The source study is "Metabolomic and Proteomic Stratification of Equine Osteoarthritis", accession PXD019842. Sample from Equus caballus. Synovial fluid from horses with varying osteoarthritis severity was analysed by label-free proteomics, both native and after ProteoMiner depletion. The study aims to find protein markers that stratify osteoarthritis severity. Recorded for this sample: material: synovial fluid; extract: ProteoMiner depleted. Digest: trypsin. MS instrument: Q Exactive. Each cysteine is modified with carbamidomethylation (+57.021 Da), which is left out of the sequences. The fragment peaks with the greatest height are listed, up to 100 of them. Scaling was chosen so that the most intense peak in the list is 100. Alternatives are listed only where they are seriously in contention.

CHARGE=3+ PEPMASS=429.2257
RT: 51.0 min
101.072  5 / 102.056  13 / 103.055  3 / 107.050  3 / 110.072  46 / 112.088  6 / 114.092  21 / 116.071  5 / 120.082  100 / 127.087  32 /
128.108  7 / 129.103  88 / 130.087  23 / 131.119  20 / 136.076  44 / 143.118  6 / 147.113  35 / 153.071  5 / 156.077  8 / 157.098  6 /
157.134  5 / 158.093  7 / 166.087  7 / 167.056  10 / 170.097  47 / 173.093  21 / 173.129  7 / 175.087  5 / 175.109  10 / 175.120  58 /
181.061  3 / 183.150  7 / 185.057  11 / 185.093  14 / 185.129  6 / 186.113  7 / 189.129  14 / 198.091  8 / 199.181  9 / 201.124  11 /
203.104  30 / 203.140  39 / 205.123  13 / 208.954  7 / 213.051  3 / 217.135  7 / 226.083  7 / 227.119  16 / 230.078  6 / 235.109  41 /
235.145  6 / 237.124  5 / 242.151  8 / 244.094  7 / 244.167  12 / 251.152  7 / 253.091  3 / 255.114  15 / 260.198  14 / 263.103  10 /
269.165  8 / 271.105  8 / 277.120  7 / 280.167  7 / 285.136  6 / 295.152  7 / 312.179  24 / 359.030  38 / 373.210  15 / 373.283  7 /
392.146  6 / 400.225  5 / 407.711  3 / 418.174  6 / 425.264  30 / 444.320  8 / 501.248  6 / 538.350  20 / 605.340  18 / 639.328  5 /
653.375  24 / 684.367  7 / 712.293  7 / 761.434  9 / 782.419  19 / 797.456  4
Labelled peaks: 175.12 is y(1) | 312.18 is y(2) | 425.26 is y(3) | 538.35 is y(4) | 653.38 is y(5) | 782.42 is y(6) | 242.15 is b(2) | 158.09 is y(1)-NH3 | 295.15 is y(2)-NH3 | 392.15 is int DFE | 101.07 is imm. Q | 102.06 is imm. E | 110.07 is imm. H | 112.09 is imm. R-NH3 | 120.08 is imm. F
Ranking:
* LQDFEDILHR (confidence 0.99)
Share of listed intensity explained: 29% | Cleavages seen: 7 of 9 | Order taken from the database: L1-Q2, D3-F4